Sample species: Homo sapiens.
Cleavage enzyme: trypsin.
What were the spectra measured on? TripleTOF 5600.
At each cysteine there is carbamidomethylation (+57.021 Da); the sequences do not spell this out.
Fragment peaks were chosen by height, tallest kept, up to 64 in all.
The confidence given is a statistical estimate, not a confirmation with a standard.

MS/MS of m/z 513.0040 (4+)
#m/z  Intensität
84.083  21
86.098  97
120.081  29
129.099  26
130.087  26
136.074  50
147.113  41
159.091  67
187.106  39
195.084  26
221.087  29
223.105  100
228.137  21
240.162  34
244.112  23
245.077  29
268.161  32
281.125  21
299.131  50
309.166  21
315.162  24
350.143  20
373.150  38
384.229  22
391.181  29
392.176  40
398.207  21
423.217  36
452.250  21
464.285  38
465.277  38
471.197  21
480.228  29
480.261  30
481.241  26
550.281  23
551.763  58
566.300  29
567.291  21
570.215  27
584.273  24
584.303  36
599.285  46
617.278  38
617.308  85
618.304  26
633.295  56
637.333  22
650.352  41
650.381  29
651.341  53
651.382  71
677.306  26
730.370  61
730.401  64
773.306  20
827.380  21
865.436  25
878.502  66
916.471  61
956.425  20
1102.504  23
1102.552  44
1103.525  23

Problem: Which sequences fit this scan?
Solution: VSVPSNLSYGEWLHGFEK
Confidence: 99%

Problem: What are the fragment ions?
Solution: 86.098 is immonium L/I, 120.081 is immonium F, 130.087 is y1-NH3, 136.074 is immonium Y, 147.113 is y1, 159.091 is immonium W, 187.106 is b2, 268.161 is b3-H2O, 373.150 is int. GEW, 423.217 is y3, 452.250 is b5-H2O, 471.197 is int. HGFE, 551.763 is y9²⁺, 566.300 is b6-H2O, 584.303 is b6, 599.285 is y5-H2O, 617.308 is y5, 633.295 is y10²⁺, 730.401 is y6, 916.471 is y7, 1102.552 is y9

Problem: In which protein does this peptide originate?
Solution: Kinectin (KTN1, Q86UP2), residues 1083 to 1100.